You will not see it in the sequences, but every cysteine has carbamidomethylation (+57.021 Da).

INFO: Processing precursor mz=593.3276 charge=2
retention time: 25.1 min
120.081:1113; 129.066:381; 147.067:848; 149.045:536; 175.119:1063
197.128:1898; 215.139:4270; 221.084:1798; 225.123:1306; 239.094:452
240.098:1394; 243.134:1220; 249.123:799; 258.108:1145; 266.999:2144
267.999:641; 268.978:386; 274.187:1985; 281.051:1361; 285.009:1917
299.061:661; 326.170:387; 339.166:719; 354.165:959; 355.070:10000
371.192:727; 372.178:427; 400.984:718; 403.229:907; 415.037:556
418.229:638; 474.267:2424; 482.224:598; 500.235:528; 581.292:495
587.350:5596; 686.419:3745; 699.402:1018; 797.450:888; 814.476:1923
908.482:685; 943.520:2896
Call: ELEQVLAEVR
How sure: 50%
Alternatives: EIEQVLAEVR (confidence 50%)
Mass alone cannot separate the I and L versions.
Ion assignments (best match): 175.119 = y1; 274.187 = y2; 403.229 = y3; 474.267 = y4; 587.350 = y5; 686.419 = y6; 814.476 = y7; 943.520 = y8; 243.134 = b2; 372.178 = b3; 500.235 = b4; 797.450 = y7-NH3; 225.123 = b2-H2O; 354.165 = b3-H2O; 482.224 = b4-H2O; 581.292 = b5-H2O; 215.139 = a2; 240.098 = EQ-H2O internal; 258.108 = EQ internal; 371.192 = LEQ internal

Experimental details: Recorded for this sample: material: biological traces on historical clothing; extract: SDS-PAGE single band, trypsin digest. Proteolysis: trypsin. Spectrometer: Orbitrap Astral.